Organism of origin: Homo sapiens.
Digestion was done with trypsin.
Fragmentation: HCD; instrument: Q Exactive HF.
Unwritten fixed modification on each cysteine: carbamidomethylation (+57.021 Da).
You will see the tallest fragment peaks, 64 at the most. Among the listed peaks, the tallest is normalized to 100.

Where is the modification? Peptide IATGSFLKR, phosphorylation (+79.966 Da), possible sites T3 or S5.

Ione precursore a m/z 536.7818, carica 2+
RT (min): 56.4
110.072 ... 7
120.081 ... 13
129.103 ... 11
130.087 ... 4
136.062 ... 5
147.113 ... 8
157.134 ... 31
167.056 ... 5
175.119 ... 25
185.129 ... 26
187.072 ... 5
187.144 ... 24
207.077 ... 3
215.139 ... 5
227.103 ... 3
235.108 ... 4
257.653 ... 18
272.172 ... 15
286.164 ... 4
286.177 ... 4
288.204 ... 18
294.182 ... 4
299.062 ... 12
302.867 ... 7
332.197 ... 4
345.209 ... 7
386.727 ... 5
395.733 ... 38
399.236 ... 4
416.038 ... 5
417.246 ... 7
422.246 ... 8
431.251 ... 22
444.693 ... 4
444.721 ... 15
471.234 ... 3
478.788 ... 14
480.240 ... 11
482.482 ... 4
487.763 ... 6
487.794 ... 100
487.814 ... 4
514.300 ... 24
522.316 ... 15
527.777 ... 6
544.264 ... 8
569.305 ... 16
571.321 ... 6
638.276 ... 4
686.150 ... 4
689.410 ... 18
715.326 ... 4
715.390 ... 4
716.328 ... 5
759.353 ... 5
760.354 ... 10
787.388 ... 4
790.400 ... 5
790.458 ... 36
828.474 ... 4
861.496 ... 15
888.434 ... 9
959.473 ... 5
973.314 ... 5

S5 fits b3 at 286.177 and y6 at 787.388; the alternative, T3, fails to. The site is S5: IATGS[Phospho]FLKR.

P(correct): 0.98
What each peak is:
175.12,y1
787.39,y6
888.43,y7
444.72,y7^2
959.47,y8
480.24,y8^2
185.13,b2
286.18,b3
689.41,y6-H3PO4
345.21,y6-H3PO4^2
790.46,y7-H3PO4
395.73,y7-H3PO4^2
861.50,y8-H3PO4
431.25,y8-H3PO4^2
471.23,y8-H2O^2
157.13,a2
487.79,precursor-H3PO4^2
527.78,precursor-H2O^2
120.08,F immonium